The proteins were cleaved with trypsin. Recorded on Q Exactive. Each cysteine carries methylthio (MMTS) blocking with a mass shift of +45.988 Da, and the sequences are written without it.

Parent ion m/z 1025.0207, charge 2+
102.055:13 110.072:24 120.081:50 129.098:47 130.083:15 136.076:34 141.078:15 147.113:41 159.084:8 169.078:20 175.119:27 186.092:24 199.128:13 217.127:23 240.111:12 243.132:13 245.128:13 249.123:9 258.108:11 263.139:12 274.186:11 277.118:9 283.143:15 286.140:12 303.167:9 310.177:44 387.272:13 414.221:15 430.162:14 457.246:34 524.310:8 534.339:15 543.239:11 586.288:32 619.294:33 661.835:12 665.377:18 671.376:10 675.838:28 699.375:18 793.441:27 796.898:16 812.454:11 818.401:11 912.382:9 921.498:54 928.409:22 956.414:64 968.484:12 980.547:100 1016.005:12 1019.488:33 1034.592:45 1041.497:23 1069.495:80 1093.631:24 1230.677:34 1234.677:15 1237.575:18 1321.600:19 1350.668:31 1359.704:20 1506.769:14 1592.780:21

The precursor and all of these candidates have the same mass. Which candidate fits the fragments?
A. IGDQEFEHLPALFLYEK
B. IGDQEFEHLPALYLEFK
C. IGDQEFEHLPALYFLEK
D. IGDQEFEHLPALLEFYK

IGDQEFEHLPALLEFYK, candidate D.

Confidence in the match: 99%
Labelled peaks: 102.055 = imm(E) | 110.072 = imm(H) | 120.081 = imm(F) | 136.076 = imm(Y) | 147.113 = y1 | 243.132 = internal LE | 249.123 = internal EF-CO | 258.108 = internal QE | 277.118 = internal EF | 286.140 = b3 | 310.177 = y2 | 457.246 = y3 | 524.310 = internal PALLE | 543.239 = b5 | 586.288 = y4 | 619.294 = b11^2 | 671.376 = y11-H2O^2 | 675.838 = b12^2 | 699.375 = y5 | 796.898 = b14^2 | 812.454 = y6 | 956.414 = b8 | 968.484 = y16^2 | 980.547 = y8 | 1016.005 = precursor-H2O^2 | 1041.497 = a9 | 1069.495 = b9 | 1093.631 = y9 | 1230.677 = y10 | 1237.575 = b11 | 1350.668 = b12 | 1592.780 = b14